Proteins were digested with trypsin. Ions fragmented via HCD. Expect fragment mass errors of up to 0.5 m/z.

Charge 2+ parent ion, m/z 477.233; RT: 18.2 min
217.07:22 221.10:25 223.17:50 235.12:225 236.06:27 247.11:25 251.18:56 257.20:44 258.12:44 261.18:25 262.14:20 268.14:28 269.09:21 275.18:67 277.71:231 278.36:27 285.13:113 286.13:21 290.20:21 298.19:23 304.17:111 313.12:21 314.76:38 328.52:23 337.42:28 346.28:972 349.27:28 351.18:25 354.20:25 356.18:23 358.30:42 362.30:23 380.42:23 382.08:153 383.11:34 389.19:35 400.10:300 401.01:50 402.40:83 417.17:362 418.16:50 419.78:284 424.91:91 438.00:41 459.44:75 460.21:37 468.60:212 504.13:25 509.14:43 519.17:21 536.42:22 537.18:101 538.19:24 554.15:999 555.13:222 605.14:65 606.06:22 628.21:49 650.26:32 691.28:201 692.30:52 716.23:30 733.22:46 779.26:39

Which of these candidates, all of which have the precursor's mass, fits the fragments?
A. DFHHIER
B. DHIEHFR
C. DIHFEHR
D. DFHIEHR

DFHHIER, labeled A.

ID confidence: almost certain
Peak assignments: 235.12 is a2, 277.71 is y4++, 304.17 is y2, 346.28 is y5++, 382.08 is b3-H2O, 383.11 is b3-H2O isotope, 400.10 is b3, 401.01 is b3 isotope, 417.17 is y3, 418.16 is y3 isotope, 419.78 is y6++, 519.17 is b4-H2O, 537.18 is b4, 538.19 is b4 isotope, 554.15 is y4, 555.13 is y4 isotope, 650.26 is b5, 691.28 is y5, 692.30 is y5 isotope, 779.26 is b6